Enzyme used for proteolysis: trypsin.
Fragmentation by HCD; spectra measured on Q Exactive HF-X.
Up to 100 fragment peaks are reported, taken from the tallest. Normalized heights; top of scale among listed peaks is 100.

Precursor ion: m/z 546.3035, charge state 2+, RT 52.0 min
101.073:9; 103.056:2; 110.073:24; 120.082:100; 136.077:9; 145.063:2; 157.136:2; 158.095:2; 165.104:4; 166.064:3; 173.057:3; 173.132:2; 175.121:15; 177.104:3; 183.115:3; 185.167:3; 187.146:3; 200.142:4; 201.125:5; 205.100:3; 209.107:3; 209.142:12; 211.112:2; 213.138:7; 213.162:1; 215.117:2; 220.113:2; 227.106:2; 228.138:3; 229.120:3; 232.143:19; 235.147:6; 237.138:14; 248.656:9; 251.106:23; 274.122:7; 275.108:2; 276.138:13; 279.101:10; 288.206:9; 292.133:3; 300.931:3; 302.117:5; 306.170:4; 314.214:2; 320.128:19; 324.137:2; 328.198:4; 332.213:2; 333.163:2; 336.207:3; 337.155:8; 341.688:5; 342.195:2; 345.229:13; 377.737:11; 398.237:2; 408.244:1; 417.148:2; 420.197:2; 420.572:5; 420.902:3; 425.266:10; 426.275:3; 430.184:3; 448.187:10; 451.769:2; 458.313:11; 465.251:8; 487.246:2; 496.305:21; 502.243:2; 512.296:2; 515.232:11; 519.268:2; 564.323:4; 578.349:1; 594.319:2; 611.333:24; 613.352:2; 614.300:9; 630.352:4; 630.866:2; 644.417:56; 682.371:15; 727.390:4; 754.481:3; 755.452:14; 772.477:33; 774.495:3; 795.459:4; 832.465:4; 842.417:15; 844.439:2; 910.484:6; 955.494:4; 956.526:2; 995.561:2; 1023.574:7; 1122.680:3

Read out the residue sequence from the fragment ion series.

Neutral mass 1090.592 Da (precursor m/z 546.3035, 2+).

y ladder from the C-terminus, baseline water + proton = 19.018:
y1 175.121: +156.103 = R
y2 232.143: +57.022 = G
y3 345.229: +113.086 = L/I
y4 458.313: +113.084 = L/I
y6 644.417: +186.104 = a gap consistent with S + V
y7 772.477: +128.060 = Q
The gap from the last y ion to the whole peptide (MH+) is 319.12, which corresponds to a gap that this step does not resolve

b series from the N-terminal end, starting value H+ (1.007):
b2 173.057: +172.050 = a gap consistent with D + G
b3 320.128: +147.071 = F
b4 448.187: +128.059 = Q

That gives <gap 172.050>FQ<gap 186.104>LLGR; these steps do not settle the rest. Each L may be isoleucine.

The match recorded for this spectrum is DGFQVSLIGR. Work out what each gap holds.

172.050: DG, 172.048 by calculation
186.104: VS, 186.100 by calculation
Calculated mass 1090.577 Da; observed 1090.592 Da.

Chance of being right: 0.99
Ions assigned:
imm F 120.082
y6 644.417
y7 772.477
b3 320.128
y2 232.143
y1 175.121
y7-NH3 755.452
internal-FQ 276.138
y3 345.229
y7-H2O++ 377.737
y4 458.313
b4 448.187
imm Q 101.073
internal-SL 201.125
b3-H2O 302.117
internal-QV-CO 200.142
y3-NH3 328.198
a3 292.133
b2 173.057
internal-GF-CO 177.104
internal-SL-H2O 183.115
internal-GF 205.100
internal-QV 228.138
y2-NH3 215.117
a2 145.063
y1-NH3 158.095
internal-SL-CO 173.132